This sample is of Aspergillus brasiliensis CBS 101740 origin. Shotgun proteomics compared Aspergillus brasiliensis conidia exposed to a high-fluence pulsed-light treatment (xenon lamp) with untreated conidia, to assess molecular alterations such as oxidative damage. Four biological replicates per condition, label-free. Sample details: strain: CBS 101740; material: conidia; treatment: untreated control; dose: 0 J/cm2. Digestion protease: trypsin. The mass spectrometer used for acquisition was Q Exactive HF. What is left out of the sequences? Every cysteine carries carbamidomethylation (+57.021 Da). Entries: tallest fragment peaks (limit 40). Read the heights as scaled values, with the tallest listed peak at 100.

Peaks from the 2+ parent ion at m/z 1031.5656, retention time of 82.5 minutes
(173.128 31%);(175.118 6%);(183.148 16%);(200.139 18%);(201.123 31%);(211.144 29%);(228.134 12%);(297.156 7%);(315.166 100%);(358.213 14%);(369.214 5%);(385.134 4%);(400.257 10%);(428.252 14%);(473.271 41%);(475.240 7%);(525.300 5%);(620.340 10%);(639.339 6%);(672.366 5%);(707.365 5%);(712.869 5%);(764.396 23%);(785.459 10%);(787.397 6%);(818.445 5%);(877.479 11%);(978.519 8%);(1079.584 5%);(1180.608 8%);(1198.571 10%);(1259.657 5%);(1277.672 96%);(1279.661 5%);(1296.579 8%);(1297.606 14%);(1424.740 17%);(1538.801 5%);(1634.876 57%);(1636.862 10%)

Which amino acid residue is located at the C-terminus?
That is lysine (K).

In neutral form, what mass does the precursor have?
The expression (m/z − 1.00728) × 2 evaluates to 2061.117 Da.

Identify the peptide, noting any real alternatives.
{"SINLPLFPTTTIGSFPQTK": "99%"}

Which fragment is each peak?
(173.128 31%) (a2);(175.118 6%) (unknown);(183.148 16%) (int LP-CO);(200.139 18%) (int IN-CO);(201.123 31%) (b2);(211.144 29%) (int LP);(228.134 12%) (int IN);(297.156 7%) (b3-H2O);(315.166 100%) (b3);(358.213 14%) (y3-H2O);(369.214 5%) (unknown);(385.134 4%) (unknown);(400.257 10%) (a4);(428.252 14%) (b4);(473.271 41%) (y4);(475.240 7%) (unknown);(525.300 5%) (b5);(620.340 10%) (y5);(639.339 6%) (y12^2);(672.366 5%) (unknown);(707.365 5%) (y6);(712.869 5%) (y13^2);(764.396 23%) (y7);(785.459 10%) (b7);(787.397 6%) (unknown);(818.445 5%) (unknown);(877.479 11%) (y8);(978.519 8%) (y9);(1079.584 5%) (y10);(1180.608 8%) (y11);(1198.571 10%) (unknown);(1259.657 5%) (y12-H2O);(1277.672 96%) (y12);(1279.661 5%) (unknown);(1296.579 8%) (unknown);(1297.606 14%) (unknown);(1424.740 17%) (y13);(1538.801 5%) (unknown);(1634.876 57%) (y15);(1636.862 10%) (unknown)

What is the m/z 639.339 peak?
It is y12^2 at m/z 639.339: the last 12 residues (PTTTIGSFPQTK), charge 2+.

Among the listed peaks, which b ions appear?
b2, b3, b4, b5 and b7.